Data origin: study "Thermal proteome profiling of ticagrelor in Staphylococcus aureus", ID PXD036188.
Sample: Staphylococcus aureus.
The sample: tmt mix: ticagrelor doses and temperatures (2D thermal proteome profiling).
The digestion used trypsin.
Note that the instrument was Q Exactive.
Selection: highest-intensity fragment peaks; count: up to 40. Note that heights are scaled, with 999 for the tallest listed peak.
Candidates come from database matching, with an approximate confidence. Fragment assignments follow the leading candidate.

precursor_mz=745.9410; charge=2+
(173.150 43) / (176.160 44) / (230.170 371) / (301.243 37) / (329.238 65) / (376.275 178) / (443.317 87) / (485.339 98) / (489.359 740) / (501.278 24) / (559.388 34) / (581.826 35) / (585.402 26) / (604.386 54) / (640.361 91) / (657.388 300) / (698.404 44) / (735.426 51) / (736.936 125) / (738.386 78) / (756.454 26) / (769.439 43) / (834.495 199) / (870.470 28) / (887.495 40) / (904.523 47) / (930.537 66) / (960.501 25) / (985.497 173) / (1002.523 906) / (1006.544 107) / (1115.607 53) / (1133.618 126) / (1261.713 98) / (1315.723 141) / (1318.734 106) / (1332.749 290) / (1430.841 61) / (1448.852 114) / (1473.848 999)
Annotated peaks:
ion	m/z
y(1)	376.275
y(2)	489.359
y(3)	604.386
y(4)	735.426
y(5)	834.495
y(7)	1006.544
y(8)++	581.826
b(1)	329.238
b(2)	485.339
b(4)	657.388
b(5)	756.454
b(6)	887.495
b(7)	1002.523
b(8)	1115.607
b(4)-NH3	640.361
b(6)-NH3	870.470
b(7)-NH3	985.497
a(1)	301.243
p-H2O++	736.936
cleaved tag	230.170
What it could be:
* [+229.1629]-VRGDVMDLK[+229.1629] (prob. 0.99)
PTMs: a TMT 6/10/11-plex tag on the N-terminus and a TMT 6/10/11-plex tag on K9; Molecular formula: C59[13C]8H117N15[15N]2O18S; Intensity explained: 60%; Taxon: Staphylococcus aureus; Neutral mass: 1489.867 Da; Order not shown by the fragments: G3-D4